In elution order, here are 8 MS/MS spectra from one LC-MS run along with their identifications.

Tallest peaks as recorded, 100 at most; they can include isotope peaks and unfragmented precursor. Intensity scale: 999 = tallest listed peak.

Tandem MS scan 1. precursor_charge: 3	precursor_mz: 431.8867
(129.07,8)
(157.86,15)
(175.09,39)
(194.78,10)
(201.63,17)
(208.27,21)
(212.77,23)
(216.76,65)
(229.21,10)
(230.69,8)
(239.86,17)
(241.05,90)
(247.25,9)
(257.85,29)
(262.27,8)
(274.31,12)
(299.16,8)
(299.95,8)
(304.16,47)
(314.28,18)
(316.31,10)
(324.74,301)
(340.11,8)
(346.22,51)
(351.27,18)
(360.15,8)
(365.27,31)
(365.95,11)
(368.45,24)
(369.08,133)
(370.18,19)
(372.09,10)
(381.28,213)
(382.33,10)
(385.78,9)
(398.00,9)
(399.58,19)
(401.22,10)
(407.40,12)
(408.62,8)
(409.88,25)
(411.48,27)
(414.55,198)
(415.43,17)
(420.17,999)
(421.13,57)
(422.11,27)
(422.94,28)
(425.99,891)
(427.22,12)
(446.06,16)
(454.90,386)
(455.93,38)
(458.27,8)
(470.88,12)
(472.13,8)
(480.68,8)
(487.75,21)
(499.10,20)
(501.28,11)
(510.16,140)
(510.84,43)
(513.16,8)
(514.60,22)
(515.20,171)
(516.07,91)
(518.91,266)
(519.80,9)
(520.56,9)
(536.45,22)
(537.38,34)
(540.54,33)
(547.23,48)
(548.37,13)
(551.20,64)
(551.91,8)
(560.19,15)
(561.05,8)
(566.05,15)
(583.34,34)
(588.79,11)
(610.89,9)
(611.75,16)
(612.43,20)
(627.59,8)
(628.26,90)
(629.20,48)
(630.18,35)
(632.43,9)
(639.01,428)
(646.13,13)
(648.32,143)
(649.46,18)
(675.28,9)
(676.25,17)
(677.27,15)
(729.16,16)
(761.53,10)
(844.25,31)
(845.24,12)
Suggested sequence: QEQFLTDKER (0.99)
Assigned peaks: 175.09 y1 +R, 304.16 y2 +E, 547.23 y4 +DK, 648.32 y5 +T, 324.74 y5²⁺, 381.28 y6²⁺ +L, 454.90 y7²⁺ +F, 518.91 y8²⁺ +Q, 583.34 y9²⁺ +E, 241.05 b2-NH3, 369.08 b3-NH3, 515.20 b4-H2O, 628.26 b5-H2O, 510.16 y8-H2O²⁺ or y8-NH3²⁺, 425.99 parent-H2O³⁺, 370.18 b3-NH3+i, 548.37 y4+i, 629.20 b5-H2O+i, 649.46 y5+i

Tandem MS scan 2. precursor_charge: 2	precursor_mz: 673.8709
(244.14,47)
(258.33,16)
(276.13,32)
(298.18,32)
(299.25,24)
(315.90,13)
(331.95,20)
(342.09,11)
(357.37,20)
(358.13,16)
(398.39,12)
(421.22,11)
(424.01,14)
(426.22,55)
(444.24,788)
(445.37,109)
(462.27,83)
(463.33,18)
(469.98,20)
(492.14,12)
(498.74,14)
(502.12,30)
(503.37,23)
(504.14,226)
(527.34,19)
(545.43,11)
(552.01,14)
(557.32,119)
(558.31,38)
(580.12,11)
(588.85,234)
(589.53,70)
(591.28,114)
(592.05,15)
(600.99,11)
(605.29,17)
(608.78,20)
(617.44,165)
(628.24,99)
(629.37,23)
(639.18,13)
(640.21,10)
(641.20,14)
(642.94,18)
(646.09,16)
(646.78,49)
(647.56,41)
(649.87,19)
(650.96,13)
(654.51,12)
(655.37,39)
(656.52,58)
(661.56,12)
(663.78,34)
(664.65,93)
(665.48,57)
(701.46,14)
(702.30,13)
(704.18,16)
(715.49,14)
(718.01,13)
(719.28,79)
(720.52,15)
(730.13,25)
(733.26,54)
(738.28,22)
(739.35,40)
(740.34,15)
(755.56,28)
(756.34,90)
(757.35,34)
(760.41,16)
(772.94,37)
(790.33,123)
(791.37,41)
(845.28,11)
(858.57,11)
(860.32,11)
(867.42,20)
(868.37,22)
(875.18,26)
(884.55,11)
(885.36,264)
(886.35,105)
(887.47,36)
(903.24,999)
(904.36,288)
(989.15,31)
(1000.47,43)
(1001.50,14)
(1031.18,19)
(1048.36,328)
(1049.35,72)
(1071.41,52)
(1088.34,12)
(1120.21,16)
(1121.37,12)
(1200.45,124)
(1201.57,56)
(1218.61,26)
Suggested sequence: LGKYEQAIPAEK (0.99)
Assigned peaks: 276.13 y2 +EK, 444.24 y4 +PA, 557.32 y5 +I, 628.24 y6 +A, 756.34 y7 +Q, 885.36 y8 +E, 1048.36 y9 +Y, 588.85 y10²⁺ +K, 617.44 y11²⁺ +G, 462.27 b4, 591.28 b5 +E, 719.28 b6 +Q, 790.33 b7 +A, 903.24 b8 +I, 1000.47 b9 +P, 1071.41 b10 +A, 1200.45 b11 +E, 426.22 y4-H2O, 738.28 y7-H2O, 739.35 y7-NH3, 868.37 y8-NH3, 664.65 parent-H2O²⁺, 445.37 y4+i, 463.33 b4+i, 558.31 y5+i, 629.37 y6+i, 740.34 y7-NH3+i, 757.35 y7+i, 791.37 b7+i, 904.36 b8+i, 1001.50 b9+i, 1049.35 y9+i, 1201.57 b11+i

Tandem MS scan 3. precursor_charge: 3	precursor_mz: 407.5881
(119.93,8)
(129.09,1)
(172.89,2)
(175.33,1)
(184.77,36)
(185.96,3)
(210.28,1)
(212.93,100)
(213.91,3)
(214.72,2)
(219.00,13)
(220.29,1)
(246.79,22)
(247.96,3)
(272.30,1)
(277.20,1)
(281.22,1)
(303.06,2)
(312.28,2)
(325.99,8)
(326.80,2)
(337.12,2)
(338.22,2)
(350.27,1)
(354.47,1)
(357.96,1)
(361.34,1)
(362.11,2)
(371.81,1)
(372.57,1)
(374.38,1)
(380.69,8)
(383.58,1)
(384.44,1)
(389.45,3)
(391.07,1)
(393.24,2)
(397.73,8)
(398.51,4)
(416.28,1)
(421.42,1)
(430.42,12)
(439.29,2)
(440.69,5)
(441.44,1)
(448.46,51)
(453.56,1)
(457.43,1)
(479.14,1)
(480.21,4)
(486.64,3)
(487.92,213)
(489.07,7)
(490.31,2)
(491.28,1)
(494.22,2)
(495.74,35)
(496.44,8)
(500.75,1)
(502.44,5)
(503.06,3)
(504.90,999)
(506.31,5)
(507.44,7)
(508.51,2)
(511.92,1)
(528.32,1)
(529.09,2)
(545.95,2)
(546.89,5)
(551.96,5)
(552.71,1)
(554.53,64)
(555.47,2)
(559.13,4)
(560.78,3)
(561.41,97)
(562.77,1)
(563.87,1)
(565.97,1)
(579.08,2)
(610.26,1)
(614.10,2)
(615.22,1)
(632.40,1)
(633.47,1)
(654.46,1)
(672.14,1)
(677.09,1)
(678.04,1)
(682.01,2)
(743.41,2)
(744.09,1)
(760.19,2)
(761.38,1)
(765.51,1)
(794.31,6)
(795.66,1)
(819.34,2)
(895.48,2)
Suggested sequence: LVLTSHLGRPK (0.90)
Assigned peaks: 448.46 y8²⁺, 504.90 y9²⁺ +L, 554.53 y10²⁺ +V, 212.93 b2 +LV, 495.74 y9-H2O²⁺

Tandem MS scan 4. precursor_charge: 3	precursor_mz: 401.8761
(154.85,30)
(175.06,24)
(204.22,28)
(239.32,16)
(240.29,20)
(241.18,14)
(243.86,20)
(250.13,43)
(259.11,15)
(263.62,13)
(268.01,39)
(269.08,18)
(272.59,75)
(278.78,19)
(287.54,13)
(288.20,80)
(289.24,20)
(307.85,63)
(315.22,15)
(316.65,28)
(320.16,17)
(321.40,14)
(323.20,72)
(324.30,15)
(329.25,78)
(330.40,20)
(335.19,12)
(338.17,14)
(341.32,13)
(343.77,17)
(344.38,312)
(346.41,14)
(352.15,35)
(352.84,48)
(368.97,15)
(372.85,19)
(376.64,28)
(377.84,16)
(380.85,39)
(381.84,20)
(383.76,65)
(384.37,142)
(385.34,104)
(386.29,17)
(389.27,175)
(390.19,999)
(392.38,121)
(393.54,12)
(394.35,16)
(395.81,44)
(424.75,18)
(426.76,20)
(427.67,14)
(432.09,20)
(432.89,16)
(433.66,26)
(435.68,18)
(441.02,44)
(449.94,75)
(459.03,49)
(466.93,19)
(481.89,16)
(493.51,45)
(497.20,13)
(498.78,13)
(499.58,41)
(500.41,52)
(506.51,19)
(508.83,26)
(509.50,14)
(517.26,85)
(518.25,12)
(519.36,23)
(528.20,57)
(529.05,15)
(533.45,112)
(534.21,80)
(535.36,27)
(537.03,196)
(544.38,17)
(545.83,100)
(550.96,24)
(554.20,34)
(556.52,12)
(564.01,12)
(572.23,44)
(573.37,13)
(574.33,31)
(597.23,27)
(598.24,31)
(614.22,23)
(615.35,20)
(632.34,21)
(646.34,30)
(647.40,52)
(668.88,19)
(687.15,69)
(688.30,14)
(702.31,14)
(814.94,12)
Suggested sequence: LSHSFDQTLR (0.99)
Assigned peaks: 175.06 y1 +R, 288.20 y2 +L, 389.27 y3 +T, 517.26 y4 +Q, 632.34 y5 +D, 316.65 y5²⁺, 390.19 y6²⁺ +F, 433.66 y7²⁺ +S, 545.83 y9²⁺ +SH, 572.23 b5, 687.15 b6 +D, 344.38 b6²⁺, 537.03 y9-H2O²⁺, 518.25 y4+i, 573.37 b5+i, 688.30 b6+i

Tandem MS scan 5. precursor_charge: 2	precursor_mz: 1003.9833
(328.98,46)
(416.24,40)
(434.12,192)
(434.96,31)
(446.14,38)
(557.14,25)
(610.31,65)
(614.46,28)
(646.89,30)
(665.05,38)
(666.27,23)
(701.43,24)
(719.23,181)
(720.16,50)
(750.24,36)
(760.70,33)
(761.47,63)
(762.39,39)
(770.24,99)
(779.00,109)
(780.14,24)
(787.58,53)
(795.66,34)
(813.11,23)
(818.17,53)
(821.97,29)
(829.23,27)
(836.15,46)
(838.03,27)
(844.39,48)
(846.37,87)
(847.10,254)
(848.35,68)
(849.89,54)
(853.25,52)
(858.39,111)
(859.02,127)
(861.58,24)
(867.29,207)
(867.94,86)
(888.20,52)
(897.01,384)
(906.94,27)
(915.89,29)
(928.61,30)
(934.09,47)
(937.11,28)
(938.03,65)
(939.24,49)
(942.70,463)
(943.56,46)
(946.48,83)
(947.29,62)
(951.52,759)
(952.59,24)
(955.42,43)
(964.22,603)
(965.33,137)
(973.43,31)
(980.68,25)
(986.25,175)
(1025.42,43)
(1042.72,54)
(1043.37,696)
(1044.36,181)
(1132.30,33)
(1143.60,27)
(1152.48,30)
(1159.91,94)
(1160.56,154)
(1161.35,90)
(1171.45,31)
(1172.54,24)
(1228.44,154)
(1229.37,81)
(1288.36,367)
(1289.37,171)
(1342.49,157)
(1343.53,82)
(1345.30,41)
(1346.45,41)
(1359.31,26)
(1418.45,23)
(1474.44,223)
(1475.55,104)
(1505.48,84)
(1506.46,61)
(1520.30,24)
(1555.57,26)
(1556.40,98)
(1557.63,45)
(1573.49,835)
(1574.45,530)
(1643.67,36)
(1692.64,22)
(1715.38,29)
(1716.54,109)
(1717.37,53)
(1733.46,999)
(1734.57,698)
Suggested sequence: TLTGEYNGKPVQGEVC[Carbamidomethyl]PAS (0.99)
Assigned peaks: 434.12 y4, 719.23 y7 +GEV, 847.10 y8 +Q, 1043.37 y10 +PV, 1171.45 y11 +K, 1228.44 y12 +G, 1342.49 y13 +N, 1505.48 y14 +Y, 846.37 y16²⁺ +GE, 897.01 y17²⁺ +T, 665.05 b6, 779.00 b7 +N, 836.15 b8 +G, 964.22 b9 +K, 1160.56 b11 +PV, 1288.36 b12 +Q, 1474.44 b14 +GE, 1573.49 b15 +V, 1733.46 b16 +C[Carbamidomethyl], 867.29 b16²⁺, 951.52 b18²⁺ +PA, 829.23 y8-H2O, 1025.42 y10-H2O, 818.17 b8-H2O, 1555.57 b15-H2O, 1716.54 b16-NH3, 946.48 y9 or b9-H2O, 434.96 y4+i, 720.16 y7+i, 780.14 b7+i, 965.33 b9+i, 1172.54 y11+i, 1229.37 y12+i, 1289.37 b12+i, 1343.53 y13+i, 1475.55 b14+i, 1506.46 y14+i, 1574.45 b15+i, 1717.37 b16-NH3+i, 1734.57 b16+i

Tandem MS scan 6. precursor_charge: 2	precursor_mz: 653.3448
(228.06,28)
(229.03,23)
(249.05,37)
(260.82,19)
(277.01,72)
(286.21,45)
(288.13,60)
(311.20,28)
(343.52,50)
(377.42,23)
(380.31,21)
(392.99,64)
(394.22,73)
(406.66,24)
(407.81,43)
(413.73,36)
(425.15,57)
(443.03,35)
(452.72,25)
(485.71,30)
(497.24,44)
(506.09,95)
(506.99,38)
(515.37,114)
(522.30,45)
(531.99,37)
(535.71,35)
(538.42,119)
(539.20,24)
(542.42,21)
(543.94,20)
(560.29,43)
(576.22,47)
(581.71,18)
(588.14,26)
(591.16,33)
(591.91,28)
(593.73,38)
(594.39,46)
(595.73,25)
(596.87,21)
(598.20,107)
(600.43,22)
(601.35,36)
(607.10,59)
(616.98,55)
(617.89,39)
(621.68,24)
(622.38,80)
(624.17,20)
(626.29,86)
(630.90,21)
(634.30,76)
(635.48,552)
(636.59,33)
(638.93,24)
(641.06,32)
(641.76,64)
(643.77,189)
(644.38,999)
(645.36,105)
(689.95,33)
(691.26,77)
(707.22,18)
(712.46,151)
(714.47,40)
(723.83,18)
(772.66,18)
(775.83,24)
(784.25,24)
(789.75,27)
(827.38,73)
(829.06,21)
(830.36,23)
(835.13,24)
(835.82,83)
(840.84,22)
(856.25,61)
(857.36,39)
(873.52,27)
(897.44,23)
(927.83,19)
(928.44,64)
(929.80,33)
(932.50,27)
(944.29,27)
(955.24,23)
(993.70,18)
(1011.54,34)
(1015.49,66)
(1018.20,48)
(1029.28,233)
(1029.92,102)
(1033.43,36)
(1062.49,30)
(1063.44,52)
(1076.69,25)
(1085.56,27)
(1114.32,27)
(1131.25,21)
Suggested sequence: LYTTDNPNVLR (0.99)
Assigned peaks: 288.13 y2 +LR, 598.20 y5 +PNV, 712.46 y6 +N, 827.38 y7 +D, 928.44 y8 +T, 1029.28 y9 +T, 515.37 y9²⁺, 277.01 b2 +LY, 1011.54 y9-H2O, 576.22 b5-H2O, 691.26 b6-NH3, 249.05 a2, 644.38 parent-H2O²⁺

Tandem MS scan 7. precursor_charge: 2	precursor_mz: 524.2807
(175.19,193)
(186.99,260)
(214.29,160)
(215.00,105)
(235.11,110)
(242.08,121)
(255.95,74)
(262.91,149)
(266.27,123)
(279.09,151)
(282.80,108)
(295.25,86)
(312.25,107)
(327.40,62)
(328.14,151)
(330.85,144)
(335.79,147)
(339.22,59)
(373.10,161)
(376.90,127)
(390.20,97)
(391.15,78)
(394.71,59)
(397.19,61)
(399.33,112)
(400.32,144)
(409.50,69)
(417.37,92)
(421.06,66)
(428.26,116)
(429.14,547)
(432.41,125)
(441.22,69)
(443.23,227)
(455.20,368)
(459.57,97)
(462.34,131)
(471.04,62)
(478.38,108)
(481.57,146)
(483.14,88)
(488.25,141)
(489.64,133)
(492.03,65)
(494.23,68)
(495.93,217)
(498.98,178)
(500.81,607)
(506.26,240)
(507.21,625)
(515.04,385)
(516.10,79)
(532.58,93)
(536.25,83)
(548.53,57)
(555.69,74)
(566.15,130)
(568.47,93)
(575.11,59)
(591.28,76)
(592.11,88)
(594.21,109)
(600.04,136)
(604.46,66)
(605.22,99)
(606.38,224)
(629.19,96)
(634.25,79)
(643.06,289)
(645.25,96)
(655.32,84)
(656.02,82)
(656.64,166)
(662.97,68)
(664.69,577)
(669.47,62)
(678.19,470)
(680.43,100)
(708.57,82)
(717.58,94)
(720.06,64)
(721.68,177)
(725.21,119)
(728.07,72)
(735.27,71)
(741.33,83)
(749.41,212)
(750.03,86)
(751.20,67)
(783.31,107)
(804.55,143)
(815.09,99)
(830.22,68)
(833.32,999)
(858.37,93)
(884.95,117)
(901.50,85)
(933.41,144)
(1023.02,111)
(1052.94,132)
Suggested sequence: TLLNDC[Carbamidomethyl]LAK (0.90)
Assigned peaks: 606.38 y5, 833.32 y7 +LN, 417.37 y7²⁺, 215.00 b2 +TL, 328.14 b3 +L, 830.22 b7, 901.50 b8 +A, 186.99 a2, 515.04 parent-H2O²⁺

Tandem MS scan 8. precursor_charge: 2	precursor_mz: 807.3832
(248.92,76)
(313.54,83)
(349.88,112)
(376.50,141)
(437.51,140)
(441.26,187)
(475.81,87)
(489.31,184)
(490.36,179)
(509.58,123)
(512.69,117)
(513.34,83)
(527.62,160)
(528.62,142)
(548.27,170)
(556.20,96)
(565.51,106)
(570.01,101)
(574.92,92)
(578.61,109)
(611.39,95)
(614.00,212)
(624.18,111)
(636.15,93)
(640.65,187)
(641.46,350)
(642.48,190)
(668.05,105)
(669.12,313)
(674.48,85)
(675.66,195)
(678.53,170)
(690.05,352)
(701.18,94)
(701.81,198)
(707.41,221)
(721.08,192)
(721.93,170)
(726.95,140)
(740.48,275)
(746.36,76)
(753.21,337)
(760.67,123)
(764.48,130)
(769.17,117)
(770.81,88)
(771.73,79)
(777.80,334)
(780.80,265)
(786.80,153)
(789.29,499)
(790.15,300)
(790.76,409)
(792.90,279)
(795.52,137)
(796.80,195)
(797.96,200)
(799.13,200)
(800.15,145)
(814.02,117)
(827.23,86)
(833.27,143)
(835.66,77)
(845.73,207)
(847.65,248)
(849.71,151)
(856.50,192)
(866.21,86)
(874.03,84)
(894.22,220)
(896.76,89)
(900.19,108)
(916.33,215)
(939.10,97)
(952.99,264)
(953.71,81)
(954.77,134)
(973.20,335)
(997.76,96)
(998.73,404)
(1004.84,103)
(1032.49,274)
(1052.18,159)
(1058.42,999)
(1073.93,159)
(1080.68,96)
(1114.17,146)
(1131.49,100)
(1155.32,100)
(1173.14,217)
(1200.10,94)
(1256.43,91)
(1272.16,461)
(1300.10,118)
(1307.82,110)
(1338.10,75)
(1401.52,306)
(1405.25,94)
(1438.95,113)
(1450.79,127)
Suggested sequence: VLEDVC[Carbamidomethyl]ASVAEYMK (0.99)
Assigned peaks: 441.26 y3 +YMK, 570.01 y4 +E, 641.46 y5 +A, 740.48 y6 +V, 827.23 y7 +S, 1058.42 y9 +C[Carbamidomethyl]A, 1272.16 y11 +DV, 1401.52 y12 +E, 556.20 b5, 973.20 b9, 624.18 y5-NH3, 642.48 y5+i

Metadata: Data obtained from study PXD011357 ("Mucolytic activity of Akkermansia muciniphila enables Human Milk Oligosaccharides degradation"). The material is from Akkermansia muciniphila ATCC BAA-835. The sample: strain: Muc T (ATCC BAA-835); material: cells; genotype: wild type; medium: basal medium with 0.5% purified mucin; time: 15 h. The sample was digested using trypsin. Spectra were acquired by CID fragmentation; the instrument was LTQ Orbitrap. MS2 resolution: low (0.5 m/z tolerance).